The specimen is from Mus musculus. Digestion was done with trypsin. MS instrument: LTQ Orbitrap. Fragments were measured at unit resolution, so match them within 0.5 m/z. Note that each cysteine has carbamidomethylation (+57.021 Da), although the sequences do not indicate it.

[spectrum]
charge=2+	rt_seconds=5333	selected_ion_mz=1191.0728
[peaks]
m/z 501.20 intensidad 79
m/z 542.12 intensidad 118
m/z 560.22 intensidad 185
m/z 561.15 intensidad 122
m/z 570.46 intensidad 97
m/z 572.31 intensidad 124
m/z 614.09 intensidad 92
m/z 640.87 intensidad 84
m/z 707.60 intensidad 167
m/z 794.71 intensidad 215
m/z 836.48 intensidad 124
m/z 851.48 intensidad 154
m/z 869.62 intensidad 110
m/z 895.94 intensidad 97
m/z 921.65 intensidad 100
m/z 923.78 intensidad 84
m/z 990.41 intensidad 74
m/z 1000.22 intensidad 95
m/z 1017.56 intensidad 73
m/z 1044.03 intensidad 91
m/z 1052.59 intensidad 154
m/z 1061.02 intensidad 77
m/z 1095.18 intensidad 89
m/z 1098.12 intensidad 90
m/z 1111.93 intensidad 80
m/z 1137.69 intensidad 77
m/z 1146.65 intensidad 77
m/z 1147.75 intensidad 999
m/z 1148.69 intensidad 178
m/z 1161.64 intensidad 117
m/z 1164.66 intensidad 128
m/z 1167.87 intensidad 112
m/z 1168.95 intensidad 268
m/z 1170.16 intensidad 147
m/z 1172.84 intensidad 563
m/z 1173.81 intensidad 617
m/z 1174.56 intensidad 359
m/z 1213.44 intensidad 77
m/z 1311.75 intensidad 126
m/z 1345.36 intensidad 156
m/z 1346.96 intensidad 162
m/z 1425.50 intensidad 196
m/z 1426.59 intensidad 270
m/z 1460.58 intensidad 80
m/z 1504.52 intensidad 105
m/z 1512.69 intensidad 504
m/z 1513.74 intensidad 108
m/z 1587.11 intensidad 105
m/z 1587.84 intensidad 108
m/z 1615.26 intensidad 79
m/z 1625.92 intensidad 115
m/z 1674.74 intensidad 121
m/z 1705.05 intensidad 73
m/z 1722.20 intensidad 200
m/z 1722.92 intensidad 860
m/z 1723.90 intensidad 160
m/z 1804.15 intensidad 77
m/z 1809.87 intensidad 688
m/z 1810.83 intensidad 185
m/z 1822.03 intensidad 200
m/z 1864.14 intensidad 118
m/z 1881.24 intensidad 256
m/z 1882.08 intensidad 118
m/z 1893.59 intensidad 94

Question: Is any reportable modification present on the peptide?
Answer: No.

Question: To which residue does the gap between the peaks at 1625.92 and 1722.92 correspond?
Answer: The gap equals 97.00 and corresponds to proline (P), which has a residue mass of 97.05.

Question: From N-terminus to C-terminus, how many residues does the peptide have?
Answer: 23 residues long.

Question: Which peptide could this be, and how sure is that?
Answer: AGMAAVASPISNCDLESFAQTLK
Probability correct: 99%
Other candidates: nothing close

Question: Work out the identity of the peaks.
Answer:
501.20	b6
560.22	y5
572.31	b7
707.60	y6
794.71	y7
851.48	b10-H2O
869.62	b10
990.41	y18++
1052.59	b12-H2O
1146.65	y22-H2O++
1213.44	b13-NH3
1311.75	y11
1425.50	y12
1512.69	y13
1513.74	y13 13C
1587.84	b16
1625.92	y14
1674.74	b17
1705.05	y15-H2O
1722.92	y15
1723.90	y15 13C
1809.87	y16
1810.83	y16 13C
1822.03	b18